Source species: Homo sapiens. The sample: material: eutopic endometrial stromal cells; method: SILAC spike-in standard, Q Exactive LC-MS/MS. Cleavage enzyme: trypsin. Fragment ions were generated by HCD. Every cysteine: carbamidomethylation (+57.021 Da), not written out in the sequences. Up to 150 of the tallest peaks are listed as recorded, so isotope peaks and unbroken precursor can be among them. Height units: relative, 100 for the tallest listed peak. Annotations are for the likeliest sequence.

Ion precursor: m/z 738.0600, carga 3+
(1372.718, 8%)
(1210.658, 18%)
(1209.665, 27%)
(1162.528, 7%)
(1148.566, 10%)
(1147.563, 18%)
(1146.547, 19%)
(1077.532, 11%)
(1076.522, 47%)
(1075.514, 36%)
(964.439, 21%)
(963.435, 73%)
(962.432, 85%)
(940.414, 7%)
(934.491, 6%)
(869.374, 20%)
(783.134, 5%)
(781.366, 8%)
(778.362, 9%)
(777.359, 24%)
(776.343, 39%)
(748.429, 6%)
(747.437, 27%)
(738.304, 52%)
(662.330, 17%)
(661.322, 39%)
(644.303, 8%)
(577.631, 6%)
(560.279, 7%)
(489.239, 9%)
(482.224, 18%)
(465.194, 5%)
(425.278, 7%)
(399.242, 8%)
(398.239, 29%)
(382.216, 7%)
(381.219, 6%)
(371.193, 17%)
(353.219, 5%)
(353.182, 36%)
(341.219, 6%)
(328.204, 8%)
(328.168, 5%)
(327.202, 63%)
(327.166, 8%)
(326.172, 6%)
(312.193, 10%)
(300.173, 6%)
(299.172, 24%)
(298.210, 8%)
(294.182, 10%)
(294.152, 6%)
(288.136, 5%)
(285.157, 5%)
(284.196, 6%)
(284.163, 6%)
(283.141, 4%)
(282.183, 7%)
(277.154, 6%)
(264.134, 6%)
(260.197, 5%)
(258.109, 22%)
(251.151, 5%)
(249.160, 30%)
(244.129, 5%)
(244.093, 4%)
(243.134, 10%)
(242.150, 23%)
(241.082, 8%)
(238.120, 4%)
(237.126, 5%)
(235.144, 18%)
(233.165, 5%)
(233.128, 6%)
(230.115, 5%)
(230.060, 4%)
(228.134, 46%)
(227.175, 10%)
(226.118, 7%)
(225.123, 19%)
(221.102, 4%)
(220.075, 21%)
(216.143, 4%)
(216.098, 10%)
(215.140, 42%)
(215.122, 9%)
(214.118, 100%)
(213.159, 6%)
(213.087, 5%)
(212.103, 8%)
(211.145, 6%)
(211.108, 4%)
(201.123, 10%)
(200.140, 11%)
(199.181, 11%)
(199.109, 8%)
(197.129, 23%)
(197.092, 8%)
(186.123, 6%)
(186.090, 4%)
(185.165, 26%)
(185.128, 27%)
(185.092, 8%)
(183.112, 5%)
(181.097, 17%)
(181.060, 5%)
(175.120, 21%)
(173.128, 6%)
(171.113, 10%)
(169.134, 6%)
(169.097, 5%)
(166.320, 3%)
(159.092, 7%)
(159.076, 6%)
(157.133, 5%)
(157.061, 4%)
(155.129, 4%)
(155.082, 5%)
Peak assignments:
175.120	y_1
489.239	y_4
560.279	y_5
661.322	y_6
776.343	y_7
962.432	y_8
1075.514	y_9
1146.547	y_10
228.134	b_2
341.219	b_3
398.239	b_4
644.303	y_6-17
211.108	b_2-17
200.140	a_2
212.103	internal TAG-18
230.115	internal TAG
285.157	internal NIG
298.210	internal LAI
159.092	imm. W
399.242	b_4 isotope
662.330	y_6 isotope
963.435	y_8 isotope
964.439	y_8 2nd isotope
1076.522	y_9 isotope
1077.532	y_9 2nd isotope
Peptide matches:
* LNIGGKRVN[+0.9840]LAIWDTAGQER | 0.80
* LNIGGKRVNLAIWDTAGQER with an M+1 precursor | 0.10
The 1 Da shift has two readings: isotope or deamidation.